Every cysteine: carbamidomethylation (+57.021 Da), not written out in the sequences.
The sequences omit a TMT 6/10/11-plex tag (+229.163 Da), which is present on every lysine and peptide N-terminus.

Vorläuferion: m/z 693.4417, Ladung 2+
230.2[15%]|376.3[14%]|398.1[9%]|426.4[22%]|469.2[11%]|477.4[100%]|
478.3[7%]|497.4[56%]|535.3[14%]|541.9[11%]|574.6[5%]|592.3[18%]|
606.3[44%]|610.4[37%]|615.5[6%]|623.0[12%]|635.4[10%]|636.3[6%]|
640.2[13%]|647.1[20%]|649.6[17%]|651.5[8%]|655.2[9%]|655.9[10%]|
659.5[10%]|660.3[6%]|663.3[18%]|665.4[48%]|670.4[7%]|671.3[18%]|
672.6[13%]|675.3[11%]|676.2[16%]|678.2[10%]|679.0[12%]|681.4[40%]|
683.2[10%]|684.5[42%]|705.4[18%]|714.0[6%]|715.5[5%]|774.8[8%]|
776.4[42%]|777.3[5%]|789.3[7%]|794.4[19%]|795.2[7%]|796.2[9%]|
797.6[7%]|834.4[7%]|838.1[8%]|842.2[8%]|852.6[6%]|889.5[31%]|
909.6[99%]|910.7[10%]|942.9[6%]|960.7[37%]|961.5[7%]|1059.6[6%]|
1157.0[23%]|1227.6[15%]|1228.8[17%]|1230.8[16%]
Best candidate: PVAIALDTK
Estimated probability: 99%
Modifications: only the fixed ones | Elemental formula: C58[13C]8H114N12[15N]2O17 | Intensity explained: 56% | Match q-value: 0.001 | Measured neutral mass: 1384.869 Da
Explained peaks: 376.3: y1, 398.1: a2, 426.4: b2, 469.2: a3, 477.4: y2, 478.3: y2 iso1, 497.4: b3, 592.3: y3, 610.4: b4, 663.3: b5-H2O, 681.4: b5, 684.5: precursor-H2O++, 705.4: y4, 776.4: y5, 777.3: y5 iso1, 794.4: b6, 795.2: b6 iso1, 889.5: y6, 909.6: b7, 910.7: b7 iso1, 960.7: y7, 961.5: y7 iso1, 1059.6: y8

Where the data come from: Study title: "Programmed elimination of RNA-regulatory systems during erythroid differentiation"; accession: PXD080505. Species in the dataset: Homo sapiens and Mus musculus. The sample: material: sorted blood reticulocytes; method: TMT multiplexed, SPS-MS3 with FAIMS; fraction: BPRP fraction 01. The digestion used trypsin. Fragmented by CID. Fragment masses are of low resolution, good to about 0.5 m/z.